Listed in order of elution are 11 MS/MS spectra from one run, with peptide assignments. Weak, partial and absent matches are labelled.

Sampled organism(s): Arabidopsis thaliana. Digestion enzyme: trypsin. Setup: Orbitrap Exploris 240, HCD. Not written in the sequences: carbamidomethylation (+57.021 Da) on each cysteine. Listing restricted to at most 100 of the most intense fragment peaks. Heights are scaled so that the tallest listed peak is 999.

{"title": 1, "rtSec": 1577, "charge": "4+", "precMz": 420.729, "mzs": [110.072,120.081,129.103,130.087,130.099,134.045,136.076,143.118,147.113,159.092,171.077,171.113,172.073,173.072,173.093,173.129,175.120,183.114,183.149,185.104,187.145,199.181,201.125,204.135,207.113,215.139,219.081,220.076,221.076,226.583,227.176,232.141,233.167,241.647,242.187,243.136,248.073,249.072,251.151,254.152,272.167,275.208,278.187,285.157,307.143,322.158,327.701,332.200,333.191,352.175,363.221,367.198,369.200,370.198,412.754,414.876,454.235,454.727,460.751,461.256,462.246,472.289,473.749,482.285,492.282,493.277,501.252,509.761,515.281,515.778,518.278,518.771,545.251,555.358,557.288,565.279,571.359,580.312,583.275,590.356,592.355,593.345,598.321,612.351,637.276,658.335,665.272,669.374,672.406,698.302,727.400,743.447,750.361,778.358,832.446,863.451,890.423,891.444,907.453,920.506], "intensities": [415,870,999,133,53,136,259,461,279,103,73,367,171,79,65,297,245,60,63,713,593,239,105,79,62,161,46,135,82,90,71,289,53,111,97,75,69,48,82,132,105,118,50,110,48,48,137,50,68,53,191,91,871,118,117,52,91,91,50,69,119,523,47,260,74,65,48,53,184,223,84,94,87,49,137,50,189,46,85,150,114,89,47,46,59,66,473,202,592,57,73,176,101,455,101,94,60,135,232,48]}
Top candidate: IGNLSFQNYRPN(+0.98)KK (confidence 30%); IGNLSFQN(+0.98)YRPNKK (confidence 25%)
Ion assignments under the best match: 120.081 -> immonium F | 129.103 -> y1-H2O | 130.087 -> y1-NH3 | 136.076 -> immonium Y | 143.118 -> a2 | 147.113 -> y1 | 171.113 -> b2 | 275.208 -> y2 | 285.157 -> b3 | 460.751 -> y7++ | 598.321 -> y9++ | 920.506 -> y7

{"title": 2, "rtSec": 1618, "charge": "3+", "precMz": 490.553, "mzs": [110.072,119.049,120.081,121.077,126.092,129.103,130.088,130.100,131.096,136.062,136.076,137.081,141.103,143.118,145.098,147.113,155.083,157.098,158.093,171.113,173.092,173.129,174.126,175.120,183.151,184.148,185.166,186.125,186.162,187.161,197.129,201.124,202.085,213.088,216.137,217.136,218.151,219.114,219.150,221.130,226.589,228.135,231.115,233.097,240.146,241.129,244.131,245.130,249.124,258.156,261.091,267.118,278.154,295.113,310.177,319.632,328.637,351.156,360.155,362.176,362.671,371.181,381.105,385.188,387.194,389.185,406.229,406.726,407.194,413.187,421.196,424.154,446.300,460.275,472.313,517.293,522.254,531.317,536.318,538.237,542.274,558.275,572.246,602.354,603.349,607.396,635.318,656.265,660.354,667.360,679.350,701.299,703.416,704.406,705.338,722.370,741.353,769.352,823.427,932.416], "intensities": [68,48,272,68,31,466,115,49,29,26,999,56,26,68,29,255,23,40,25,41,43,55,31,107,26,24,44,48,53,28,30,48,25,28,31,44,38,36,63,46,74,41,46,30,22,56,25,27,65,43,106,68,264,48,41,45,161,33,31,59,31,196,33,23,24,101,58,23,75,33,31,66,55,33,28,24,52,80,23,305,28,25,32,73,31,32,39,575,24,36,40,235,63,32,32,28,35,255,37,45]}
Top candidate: TREGN(-17.03)DLYMEMK (confidence 70%)
Ion assignments: 129.103 -> y1-H2O | 130.088 -> y1-NH3 | 136.076 -> immonium Y | 137.081 -> immonium Y 13C | 147.113 -> y1 | 233.097 -> int ME-CO | 240.146 -> b2-H2O | 241.129 -> b2-NH3 | 258.156 -> b2 | 261.091 -> int ME | 267.118 -> int YM-CO | 278.154 -> y2 | 295.113 -> int YM | 319.632 -> b6-H2O++ | 328.637 -> b6++ | 351.156 -> y5++ | 387.194 -> b3 | 389.185 -> y3-H2O | 407.194 -> y3 | 424.154 -> int YME | 538.237 -> y4 | 656.265 -> b6 | 701.299 -> y5 | 741.353 -> a7 | 769.352 -> b7 | 932.416 -> b8

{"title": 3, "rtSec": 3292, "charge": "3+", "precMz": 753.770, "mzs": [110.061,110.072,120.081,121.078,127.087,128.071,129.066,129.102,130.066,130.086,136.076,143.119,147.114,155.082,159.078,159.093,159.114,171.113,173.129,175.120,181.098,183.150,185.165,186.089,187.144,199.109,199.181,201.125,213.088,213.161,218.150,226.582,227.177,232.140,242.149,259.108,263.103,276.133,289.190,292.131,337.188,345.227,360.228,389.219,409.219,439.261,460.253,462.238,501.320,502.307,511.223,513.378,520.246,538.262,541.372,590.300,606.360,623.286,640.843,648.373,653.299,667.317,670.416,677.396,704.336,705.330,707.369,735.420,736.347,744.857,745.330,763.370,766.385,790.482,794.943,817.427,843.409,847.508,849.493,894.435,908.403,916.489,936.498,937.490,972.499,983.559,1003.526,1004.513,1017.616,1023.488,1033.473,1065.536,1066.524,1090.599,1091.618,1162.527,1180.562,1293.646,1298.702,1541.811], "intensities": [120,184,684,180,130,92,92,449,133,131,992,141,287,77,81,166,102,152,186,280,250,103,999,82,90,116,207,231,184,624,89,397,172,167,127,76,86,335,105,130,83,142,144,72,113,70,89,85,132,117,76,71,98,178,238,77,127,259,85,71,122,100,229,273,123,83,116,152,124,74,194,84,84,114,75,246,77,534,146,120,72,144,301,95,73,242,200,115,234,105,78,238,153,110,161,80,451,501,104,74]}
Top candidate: KTVLVEPTTGNTGLGIAFVAAAK as its M+1 isotope (confidence 99%)
Modified residues: none
Explained intensity: 25%
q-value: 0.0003
Ion assignments: 120.081 -> immonium F | 129.102 -> y1-H2O | 130.086 -> y1-NH3 | 147.114 -> y1 | 201.125 -> y2-NH3 | 218.150 -> y2 | 242.149 -> int GIA | 289.190 -> y3 | 360.228 -> y4 | 389.219 -> int GIAF | 439.261 -> int LVEP | 513.378 -> a5 | 541.372 -> b5 | 606.360 -> y6 | 640.843 -> b13-H2O++ | 670.416 -> b6 | 677.396 -> y7 | 790.482 -> y8 | 794.943 -> y17++ | 847.508 -> y9 | 1017.616 -> y11 | 1298.702 -> b13

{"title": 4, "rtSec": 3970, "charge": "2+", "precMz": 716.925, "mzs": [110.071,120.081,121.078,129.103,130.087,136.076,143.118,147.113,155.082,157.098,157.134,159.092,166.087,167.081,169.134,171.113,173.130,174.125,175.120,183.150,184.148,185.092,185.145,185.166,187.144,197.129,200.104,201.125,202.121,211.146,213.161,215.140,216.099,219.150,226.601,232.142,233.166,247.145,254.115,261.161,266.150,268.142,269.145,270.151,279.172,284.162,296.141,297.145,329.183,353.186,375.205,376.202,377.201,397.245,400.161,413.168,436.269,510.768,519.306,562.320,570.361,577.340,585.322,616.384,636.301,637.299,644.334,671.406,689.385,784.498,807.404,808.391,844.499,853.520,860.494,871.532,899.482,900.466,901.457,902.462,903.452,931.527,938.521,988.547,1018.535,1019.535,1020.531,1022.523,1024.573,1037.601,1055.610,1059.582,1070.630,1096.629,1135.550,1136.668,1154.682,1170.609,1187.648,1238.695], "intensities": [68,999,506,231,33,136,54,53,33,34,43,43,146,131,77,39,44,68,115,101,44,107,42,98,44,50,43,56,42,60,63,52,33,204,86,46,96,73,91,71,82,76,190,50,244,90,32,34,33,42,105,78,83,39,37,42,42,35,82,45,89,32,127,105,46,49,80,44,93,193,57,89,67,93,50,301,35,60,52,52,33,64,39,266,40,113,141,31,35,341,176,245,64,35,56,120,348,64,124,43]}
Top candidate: KITNLTLSPSVIF (confidence 99%)
Modified residues: none
Explained intensity: 36%
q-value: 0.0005
Peptide ends: one end was not made by the enzyme
Ion assignments: 120.081 -> immonium F | 166.087 -> y1 | 261.161 -> y2-H2O | 266.150 -> int PSV-H2O | 279.172 -> y2 | 284.162 -> int PSV | 329.183 -> int ITN | 397.245 -> int PSVI | 436.269 -> b8++ | 519.306 -> b10-H2O++ | 562.320 -> y5 | 570.361 -> b5 | 671.406 -> b6 | 784.498 -> b7 | 853.520 -> b8-H2O | 871.532 -> b8 | 1037.601 -> b10-H2O | 1055.610 -> b10 | 1136.668 -> b11-H2O | 1154.682 -> b11

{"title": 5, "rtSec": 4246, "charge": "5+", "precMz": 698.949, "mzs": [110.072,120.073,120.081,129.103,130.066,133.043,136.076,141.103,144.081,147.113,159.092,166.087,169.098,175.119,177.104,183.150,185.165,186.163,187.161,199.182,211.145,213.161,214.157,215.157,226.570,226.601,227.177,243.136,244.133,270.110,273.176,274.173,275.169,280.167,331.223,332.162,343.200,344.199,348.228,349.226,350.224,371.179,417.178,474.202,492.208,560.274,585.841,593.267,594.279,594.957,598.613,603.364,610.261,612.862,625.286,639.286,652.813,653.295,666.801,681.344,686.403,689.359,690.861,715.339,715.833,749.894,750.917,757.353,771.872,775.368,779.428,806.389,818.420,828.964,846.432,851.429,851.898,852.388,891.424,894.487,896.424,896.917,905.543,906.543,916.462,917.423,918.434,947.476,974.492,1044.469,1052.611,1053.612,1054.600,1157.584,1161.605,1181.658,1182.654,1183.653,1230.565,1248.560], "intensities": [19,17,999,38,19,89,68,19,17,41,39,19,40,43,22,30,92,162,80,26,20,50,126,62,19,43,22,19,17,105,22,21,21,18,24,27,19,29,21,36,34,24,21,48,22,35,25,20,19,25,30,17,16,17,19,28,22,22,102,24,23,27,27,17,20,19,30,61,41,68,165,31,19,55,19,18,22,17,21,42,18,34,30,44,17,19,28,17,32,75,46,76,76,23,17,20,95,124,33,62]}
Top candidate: KMDNCKPCGGAIPLCMVGEFNLPLDIIDRR as its M+1 isotope (confidence 90%)
Modified residues: only the fixed ones
Explained intensity: 36%
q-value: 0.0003
Ion assignments: 120.081 -> immonium F | 133.043 -> immonium C(cam) | 175.119 -> y1 | 331.223 -> y2 | 371.179 -> int PLC | 610.261 -> b11++ | 612.862 -> y10++ | 666.801 -> b12++ | 686.403 -> y11++ | 750.917 -> y12++ | 771.872 -> b14++ | 779.428 -> y13++ | 828.964 -> y14++ | 851.898 -> b15++ | 894.487 -> y15++ | 974.492 -> y16++

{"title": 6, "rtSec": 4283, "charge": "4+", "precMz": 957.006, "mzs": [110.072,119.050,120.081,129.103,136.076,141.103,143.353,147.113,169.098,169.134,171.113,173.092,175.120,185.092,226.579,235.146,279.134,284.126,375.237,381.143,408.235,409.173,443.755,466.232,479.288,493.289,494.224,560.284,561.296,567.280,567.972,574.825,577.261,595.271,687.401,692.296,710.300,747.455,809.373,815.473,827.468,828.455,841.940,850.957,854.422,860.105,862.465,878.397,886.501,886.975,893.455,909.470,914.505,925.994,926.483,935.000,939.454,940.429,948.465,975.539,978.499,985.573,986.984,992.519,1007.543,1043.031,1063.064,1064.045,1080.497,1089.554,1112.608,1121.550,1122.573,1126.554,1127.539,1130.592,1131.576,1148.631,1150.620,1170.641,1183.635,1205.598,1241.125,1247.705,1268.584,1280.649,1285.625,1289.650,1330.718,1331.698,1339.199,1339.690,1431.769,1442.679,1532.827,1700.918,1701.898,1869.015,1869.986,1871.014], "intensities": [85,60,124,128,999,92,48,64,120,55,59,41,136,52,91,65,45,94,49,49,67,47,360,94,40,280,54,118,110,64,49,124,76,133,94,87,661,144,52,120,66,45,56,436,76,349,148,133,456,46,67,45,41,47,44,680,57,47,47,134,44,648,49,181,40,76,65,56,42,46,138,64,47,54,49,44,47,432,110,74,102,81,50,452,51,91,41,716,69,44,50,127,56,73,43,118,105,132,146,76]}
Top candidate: KGSITSIQAVYVPAD(-18.01)DLTDPAPATTFAHLDATTVLSR (confidence 40%); KGSITSIQAVYVPADD(-18.01)LTDPAPATTFAHLDATTVLSR (confidence 40%)
Ion assignments under the best match: 110.072 -> immonium H | 120.081 -> immonium F | 136.076 -> immonium Y | 169.098 -> b2-NH3 | 171.113 -> int AV | 173.092 -> int AT | 175.120 -> y1 | 235.146 -> b5-H2O++ | 284.126 -> int DPA | 375.237 -> y3 | 381.143 -> int PAD(-18.01)D | 408.235 -> b8++ | 443.755 -> b9++ | 493.289 -> b10++ | 494.224 -> int PAD(-18.01)DL | 574.825 -> b11++ | 595.271 -> int PAD(-18.01)DLT | 687.401 -> b7 | 815.473 -> b8 | 841.940 -> y16-H2O++ | 850.957 -> y16++ | 860.105 -> y25+++ | 862.465 -> y8 | 886.501 -> b9 | 925.994 -> y18-H2O++ | 926.483 -> y18-NH3++ | 935.000 -> y18++ | 975.539 -> y9 | 985.573 -> b10 | 992.519 -> y19++ | 1043.031 -> y20++ | 1063.064 -> b21++ | 1112.608 -> y10 | 1148.631 -> b11 | 1183.635 -> y11 | 1205.598 -> y23++ | 1241.125 -> y24++ | 1247.705 -> b12 | 1280.649 -> y25-H2O++ | 1289.650 -> y25++ | 1330.718 -> y12 | 1339.199 -> y26++ | 1339.690 -> y26++ 13C | 1431.769 -> y13 | 1532.827 -> y14 | 1700.918 -> y16 | 1869.015 -> y18

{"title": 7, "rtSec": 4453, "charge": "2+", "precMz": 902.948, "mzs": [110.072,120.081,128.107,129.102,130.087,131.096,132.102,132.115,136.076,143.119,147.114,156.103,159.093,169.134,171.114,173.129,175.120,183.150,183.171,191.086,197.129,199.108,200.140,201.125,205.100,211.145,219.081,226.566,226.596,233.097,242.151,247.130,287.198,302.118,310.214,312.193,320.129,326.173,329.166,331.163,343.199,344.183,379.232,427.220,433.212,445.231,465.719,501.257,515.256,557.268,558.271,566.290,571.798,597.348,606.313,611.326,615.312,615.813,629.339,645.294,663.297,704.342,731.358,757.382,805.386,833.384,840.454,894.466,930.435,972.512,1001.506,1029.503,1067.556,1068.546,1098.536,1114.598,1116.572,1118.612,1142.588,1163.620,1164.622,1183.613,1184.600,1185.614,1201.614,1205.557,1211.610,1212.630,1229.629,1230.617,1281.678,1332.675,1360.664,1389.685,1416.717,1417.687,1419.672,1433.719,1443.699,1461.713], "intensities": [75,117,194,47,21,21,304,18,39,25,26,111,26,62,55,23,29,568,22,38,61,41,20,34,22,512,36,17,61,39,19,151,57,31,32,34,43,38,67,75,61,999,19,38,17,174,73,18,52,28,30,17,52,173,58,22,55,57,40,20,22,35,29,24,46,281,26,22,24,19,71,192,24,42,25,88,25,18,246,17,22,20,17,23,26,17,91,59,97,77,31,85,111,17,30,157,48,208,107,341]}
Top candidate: GIDRDFEPVLSMTPLN(+0.98) (confidence 99%)
Modified residues: deamidation on N16
Explained intensity: 71%
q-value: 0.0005
Ion assignments: 120.081 -> immonium F | 143.119 -> a2 | 169.134 -> int PV-CO | 171.114 -> b2 | 173.129 -> int LS-CO | 183.150 -> int PL-CO | 191.086 -> int SM-CO | 197.129 -> int PV | 199.108 -> int TP | 201.125 -> int LS | 205.100 -> int MT-CO | 211.145 -> int PL | 219.081 -> int SM | 233.097 -> int MT | 247.130 -> y2 | 302.118 -> int SMT-H2O | 310.214 -> int PVL | 312.193 -> int TPL | 320.129 -> int SMT | 326.173 -> y3-H2O | 344.183 -> y3 | 427.220 -> y4-H2O | 433.212 -> int LSMT | 445.231 -> y4 | 465.719 -> b8++ | 515.256 -> b9++ | 557.268 -> b5 | 571.798 -> b10++ | 606.313 -> b11-H2O++ | 615.312 -> b11++ | 615.813 -> b11++ 13C | 629.339 -> int PVLSMT | 645.294 -> y6-H2O | 704.342 -> b6 | 731.358 -> b13++ | 805.386 -> a7 | 833.384 -> b7 | 930.435 -> b8 | 972.512 -> y9 | 1001.506 -> a9 | 1029.503 -> b9 | 1114.598 -> a10 | 1142.588 -> b10 | 1211.610 -> b11-H2O | 1229.629 -> b11 | 1230.617 -> y11-H2O | 1332.675 -> a12 | 1360.664 -> b12 | 1433.719 -> a13 | 1443.699 -> b13-H2O | 1461.713 -> b13

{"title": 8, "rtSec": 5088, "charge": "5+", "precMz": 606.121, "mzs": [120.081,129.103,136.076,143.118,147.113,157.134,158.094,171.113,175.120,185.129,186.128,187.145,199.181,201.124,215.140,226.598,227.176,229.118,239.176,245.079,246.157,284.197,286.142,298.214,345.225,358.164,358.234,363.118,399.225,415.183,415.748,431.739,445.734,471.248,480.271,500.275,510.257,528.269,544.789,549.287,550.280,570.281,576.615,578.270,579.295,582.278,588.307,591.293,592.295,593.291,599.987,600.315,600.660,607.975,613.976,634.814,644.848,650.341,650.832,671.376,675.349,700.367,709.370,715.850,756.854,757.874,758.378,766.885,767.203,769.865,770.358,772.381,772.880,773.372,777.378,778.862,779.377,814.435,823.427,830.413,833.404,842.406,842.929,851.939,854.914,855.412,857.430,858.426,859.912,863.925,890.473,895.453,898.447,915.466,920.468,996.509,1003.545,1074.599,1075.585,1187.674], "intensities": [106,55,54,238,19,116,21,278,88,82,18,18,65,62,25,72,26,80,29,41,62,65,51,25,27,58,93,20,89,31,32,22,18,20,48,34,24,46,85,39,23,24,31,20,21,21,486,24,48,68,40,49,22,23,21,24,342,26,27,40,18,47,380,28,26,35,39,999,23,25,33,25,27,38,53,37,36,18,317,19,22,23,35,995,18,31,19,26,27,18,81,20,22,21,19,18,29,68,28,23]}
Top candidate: unknown

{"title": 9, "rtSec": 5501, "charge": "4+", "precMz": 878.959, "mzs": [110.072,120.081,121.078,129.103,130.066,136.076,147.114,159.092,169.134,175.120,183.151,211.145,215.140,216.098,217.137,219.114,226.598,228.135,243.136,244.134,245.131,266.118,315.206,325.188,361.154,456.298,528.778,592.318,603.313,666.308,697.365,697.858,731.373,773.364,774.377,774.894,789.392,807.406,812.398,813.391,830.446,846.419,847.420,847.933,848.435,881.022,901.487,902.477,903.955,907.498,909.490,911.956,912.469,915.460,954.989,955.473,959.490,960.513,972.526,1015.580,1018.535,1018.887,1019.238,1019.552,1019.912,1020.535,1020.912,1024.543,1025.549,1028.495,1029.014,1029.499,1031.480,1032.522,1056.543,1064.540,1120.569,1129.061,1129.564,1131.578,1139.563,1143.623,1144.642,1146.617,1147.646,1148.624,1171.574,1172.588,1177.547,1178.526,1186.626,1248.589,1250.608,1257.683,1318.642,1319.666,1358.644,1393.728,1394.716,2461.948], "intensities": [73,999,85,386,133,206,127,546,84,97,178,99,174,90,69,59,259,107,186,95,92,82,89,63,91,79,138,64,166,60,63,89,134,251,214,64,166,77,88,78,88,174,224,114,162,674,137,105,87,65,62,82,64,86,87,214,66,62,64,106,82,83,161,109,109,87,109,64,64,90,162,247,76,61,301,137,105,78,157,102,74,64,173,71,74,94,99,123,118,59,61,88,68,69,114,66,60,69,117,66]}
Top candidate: LKLELAQFAELEAFSQ(+0.98)FSSDLDKATQNQLAR (confidence 55%)
Ion assignments: 120.081 -> immonium F | 169.134 -> b3-H2O++ | 175.120 -> y1 | 830.446 -> y7 | 847.420 -> y15++ | 901.487 -> y8 | 911.956 -> y16++ | 955.473 -> y17++ | 1018.535 -> b18-H2O++ | 1029.014 -> y18++ | 1064.540 -> y19++ | 1129.061 -> y20++ | 1129.564 -> y20++ 13C | 1143.623 -> b10 | 1257.683 -> y11

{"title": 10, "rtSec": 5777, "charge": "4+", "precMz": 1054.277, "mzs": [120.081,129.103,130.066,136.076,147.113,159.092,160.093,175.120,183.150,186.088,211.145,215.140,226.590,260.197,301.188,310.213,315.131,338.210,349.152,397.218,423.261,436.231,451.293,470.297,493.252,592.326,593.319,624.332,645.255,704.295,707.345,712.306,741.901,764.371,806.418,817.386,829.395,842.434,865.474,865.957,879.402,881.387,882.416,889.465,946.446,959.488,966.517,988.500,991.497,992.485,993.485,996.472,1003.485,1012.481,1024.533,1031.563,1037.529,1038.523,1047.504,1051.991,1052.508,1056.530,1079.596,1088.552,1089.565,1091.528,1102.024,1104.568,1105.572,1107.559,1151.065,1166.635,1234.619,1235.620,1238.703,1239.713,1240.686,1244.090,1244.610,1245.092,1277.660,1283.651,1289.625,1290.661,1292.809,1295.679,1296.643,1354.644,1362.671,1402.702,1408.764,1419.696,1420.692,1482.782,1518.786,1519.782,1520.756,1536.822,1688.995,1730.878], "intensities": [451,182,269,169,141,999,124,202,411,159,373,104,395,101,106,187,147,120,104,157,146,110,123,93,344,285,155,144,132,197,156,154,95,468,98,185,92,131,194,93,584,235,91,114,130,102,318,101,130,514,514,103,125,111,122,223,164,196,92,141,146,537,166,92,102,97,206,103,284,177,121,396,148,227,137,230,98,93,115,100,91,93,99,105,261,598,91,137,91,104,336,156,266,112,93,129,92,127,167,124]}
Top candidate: FSNYEAWLSDPTHIGPSAQVVWPIVGQEILN(+0.98)GDVGGGFR (confidence 90%)
Modified residues: deamidation on N31
Explained intensity: 34%
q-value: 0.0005
Ion assignments: 120.081 -> immonium F | 136.076 -> immonium Y | 159.092 -> immonium W | 175.120 -> y1 | 310.213 -> int PIV | 315.131 -> int GQE | 349.152 -> b3 | 436.231 -> y4 | 493.252 -> y5 | 592.326 -> y6 | 707.345 -> y7 | 712.306 -> b6 | 764.371 -> y8 | 879.402 -> y9 | 992.485 -> y10 | 993.485 -> y10 13C | 1088.552 -> y11-NH3 | 1089.565 -> y11-NH3 13C | 1105.572 -> y11 | 1234.619 -> y12 | 1362.671 -> y13 | 1419.696 -> y14 | 1420.692 -> y14 13C

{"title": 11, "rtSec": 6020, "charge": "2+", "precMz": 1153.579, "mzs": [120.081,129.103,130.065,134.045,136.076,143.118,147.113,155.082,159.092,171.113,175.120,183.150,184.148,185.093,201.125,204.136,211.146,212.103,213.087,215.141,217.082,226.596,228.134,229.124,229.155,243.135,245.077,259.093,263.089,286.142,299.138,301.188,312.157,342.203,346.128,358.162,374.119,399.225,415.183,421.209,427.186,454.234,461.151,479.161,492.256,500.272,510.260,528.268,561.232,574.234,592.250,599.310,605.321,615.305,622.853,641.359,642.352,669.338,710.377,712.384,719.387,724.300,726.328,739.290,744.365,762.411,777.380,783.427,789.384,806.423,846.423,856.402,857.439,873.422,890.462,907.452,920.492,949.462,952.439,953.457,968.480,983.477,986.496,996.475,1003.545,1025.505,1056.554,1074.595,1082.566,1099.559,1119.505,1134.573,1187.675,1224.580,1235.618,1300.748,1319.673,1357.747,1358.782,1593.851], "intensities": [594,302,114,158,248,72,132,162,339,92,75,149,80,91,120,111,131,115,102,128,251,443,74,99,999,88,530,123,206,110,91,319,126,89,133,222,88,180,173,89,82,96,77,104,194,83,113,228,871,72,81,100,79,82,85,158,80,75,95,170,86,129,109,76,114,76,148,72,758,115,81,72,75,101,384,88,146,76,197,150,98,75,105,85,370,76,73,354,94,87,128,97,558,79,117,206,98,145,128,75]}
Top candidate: YKELQDIIAILGLDELSEED (confidence 90%)
Modified residues: none
Explained intensity: 30%
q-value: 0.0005
Peptide ends: one end was not made by the enzyme
Ion assignments: 134.045 -> y1 | 136.076 -> immonium Y | 245.077 -> y2-H2O | 263.089 -> y2 | 286.142 -> int GLD | 342.203 -> int DII | 346.128 -> int SEE | 358.162 -> int LDE | 374.119 -> y3-H2O | 399.225 -> int LGLD | 415.183 -> int GLDE | 421.209 -> b3 | 461.151 -> y4-H2O | 479.161 -> y4 | 574.234 -> y5-H2O | 592.250 -> y5 | 777.380 -> b6 | 873.422 -> b7-NH3 | 890.462 -> b7 | 1003.545 -> b8 | 1056.554 -> b9-H2O | 1074.595 -> b9 | 1119.505 -> y10 | 1187.675 -> b10 | 1300.748 -> b11 | 1357.747 -> b12